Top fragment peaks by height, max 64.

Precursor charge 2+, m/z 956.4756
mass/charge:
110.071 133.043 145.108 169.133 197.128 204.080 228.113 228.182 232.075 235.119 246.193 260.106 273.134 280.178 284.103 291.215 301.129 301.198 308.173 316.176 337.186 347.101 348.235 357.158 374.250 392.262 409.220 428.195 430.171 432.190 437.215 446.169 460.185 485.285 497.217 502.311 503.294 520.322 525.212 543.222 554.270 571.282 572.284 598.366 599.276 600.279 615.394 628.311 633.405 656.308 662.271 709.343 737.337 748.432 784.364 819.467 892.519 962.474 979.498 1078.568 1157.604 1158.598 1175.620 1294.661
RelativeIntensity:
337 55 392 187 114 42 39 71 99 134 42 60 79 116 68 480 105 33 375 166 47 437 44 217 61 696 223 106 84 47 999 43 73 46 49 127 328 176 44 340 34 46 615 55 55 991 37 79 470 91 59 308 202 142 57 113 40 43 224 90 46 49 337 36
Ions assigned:
y1	291.215
y2	392.262
y3	520.322
y4	633.405
y5	748.432
y6	819.467
y7	979.498
y8	1078.568
y9	1175.620
b1	308.173
b2	437.215
b3	600.279
b4	737.337
y2-H2O	374.250
y3-H2O	502.311
y3-NH3	503.294
y4-H2O	615.394
y7-NH3	962.474
y9-H2O	1157.604
y9-NH3	1158.598
y10-H2O	1294.661
a1	280.178
a2	409.220
a3	572.284
a4	709.343
PV-CO internal	169.133
PV internal	197.128
C[+57.0215]A-CO internal	204.080
C[+57.0215]A internal	232.075
HP internal	235.119
VC[+57.0215] internal	260.106
YH-CO internal	273.134
YH internal	301.129
C[+57.0215]AD internal	347.101
PVC[+57.0215] internal	357.158
PVC[+57.0215]A internal	428.195
EYH internal	430.171
VC[+57.0215]AD internal	446.169
C[+57.0215]ADL internal	460.185
PVC[+57.0215]AD internal	543.222
PVC[+57.0215]ADL internal	656.308
imm. H	110.071
imm. C(cam)	133.043
cleaved tag	145.108
Match: [+144.1021]-YEYHPVC[+57.0215]ADLQTK[+144.1021]
Estimated confidence: 0.99
Next best: -
PTMs: an iTRAQ 4-plex tag on the N-terminus, carbamidomethylation on C7 and an iTRAQ 4-plex tag on K13 | Formula: C80[13C]6H130N20[15N]2O25S | Theoretical neutral mass: 1910.9440 Da | Share of listed intensity explained: 90% | Protein match: MICOS complex subunit Mic19 (Chchd3, Q9CRB9) | Taxon: Mus musculus | Observed mass: 1910.937 Da

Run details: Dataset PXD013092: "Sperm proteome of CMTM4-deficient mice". The sample under study is from Mus musculus. Cmtm4 knockout mice made by CRISPR-Cas9 show male infertility. Sperm proteins from pooled knockout and wild-type mice were compared by iTRAQ-labelled quantitative proteomics. The sample: material: sperm; itraq mix: Cmtm4 knockout and wild type. Enzyme: trypsin. The instrument in this experiment was Q Exactive.